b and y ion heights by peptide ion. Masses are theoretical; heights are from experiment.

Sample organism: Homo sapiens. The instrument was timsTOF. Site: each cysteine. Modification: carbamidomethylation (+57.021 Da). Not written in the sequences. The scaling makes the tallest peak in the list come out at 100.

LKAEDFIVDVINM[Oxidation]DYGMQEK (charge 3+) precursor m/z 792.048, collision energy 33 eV
276.155 18 y2+
404.214 12 y3+
409.226 36 b7++
442.266 20 b4+
509.204 24 y8++
516.274 39 b9++
535.254 18 y4+
557.293 23 b5+
565.808 47 b10++
566.226 100 y9++
592.276 28 y5+
622.350 35 b11++
622.768 48 y10++
672.302 35 y11++
679.372 35 b12++
704.361 34 b6+
729.816 25 y12++
752.889 77 b13++
755.339 21 y6+
779.350 35 y13++
810.403 42 b14++
817.445 34 b7+
835.892 40 y14++
870.366 35 y7+
891.935 26 b15++
916.514 22 b8+
985.966 34 b17++
1017.402 40 y8+
1031.541 42 b9+
1049.995 26 b18++
1066.979 77 y18++
1114.516 18 b19++
1130.609 19 b10+
1131.445 53 y9+
1243.693 21 b11+
1244.529 37 y10+
1343.597 15 y11+
1458.624 16 y12+

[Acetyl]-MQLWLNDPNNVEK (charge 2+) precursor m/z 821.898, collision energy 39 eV
714.364 100 b5+
815.389 67 y7+
828.407 40 b6+
1042.516 31 y9+
1228.596 32 y10+
1496.684 36 b12+

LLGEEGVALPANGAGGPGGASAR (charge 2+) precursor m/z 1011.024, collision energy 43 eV
461.247 55 y5+
542.282 36 b5+
599.304 40 b6+
615.321 26 y7+
698.372 76 b7+
729.364 100 y9+
769.409 42 b8+
800.401 20 y10+
857.422 58 y11+
882.493 99 b9+
971.465 18 y12+
1042.502 48 y13+
1050.583 21 b11+
1139.555 71 y14+
1164.626 72 b12+
1252.639 32 y15+
1323.676 27 y16+

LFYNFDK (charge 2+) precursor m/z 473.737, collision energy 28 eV
261.160 17 b2+
262.140 23 y2+
409.208 48 y3+
523.251 29 y4+
538.266 21 b4+
685.334 5 b5+
686.314 100 y5+
833.383 52 y6+

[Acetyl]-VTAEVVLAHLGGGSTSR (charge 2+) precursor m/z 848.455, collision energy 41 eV
243.134 17 b2+
314.171 25 b3+
363.199 15 y3+
443.214 100 b4+
507.252 27 y5+
542.282 35 b5+
564.274 18 y6+
621.295 58 y7+
641.350 17 b6+
734.379 17 y8+
754.435 33 b7+
825.472 21 b8+
871.438 19 y9+
942.475 9 y10+
962.531 12 b9+
1055.559 17 y11+
1075.615 18 b10+
1154.628 15 y12+
1253.696 15 y13+
1453.776 32 y15+

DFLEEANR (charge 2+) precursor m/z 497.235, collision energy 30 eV
263.103 18 b2+
289.162 9 y2+
360.199 10 y3+
489.242 32 y4+
505.229 9 b4+
618.284 100 y5+
731.368 38 y6+

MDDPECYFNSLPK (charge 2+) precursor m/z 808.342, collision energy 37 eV
244.166 71 y2+
247.075 86 b2+
357.250 86 y3+
362.102 61 b3+
444.282 45 y4+
558.325 60 y5+
588.197 47 b5+
705.393 100 y6+
748.228 56 b6+
868.456 44 y7+
911.291 72 b7+
1028.487 25 y8+
1058.359 56 b8+
1157.530 28 y9+
1172.402 63 b9+
1254.582 38 y10+
1259.434 39 b10+
1369.609 45 y11+
1372.518 44 b11+
1484.636 35 y12+

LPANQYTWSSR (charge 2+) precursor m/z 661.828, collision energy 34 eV
211.144 28 b2+
282.181 38 b3+
349.183 34 y3+
396.224 22 b4+
524.283 37 b5+
535.262 29 y4+
636.310 82 y5+
687.346 23 b6+
788.394 17 b7+
799.373 100 y6+
927.432 18 y7+
974.473 8 b8+
1041.475 24 y8+
1112.512 50 y9+
1209.565 26 y10+

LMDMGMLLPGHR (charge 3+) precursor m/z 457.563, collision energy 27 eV
312.178 38 y2+
360.159 75 b3+
369.199 39 y3+
466.252 100 y4+
491.199 39 b4+
548.221 48 b5+
579.336 38 y5+
679.261 69 b6+
692.420 84 y6+
823.461 56 y7+
880.482 64 y8+
1011.523 31 y9+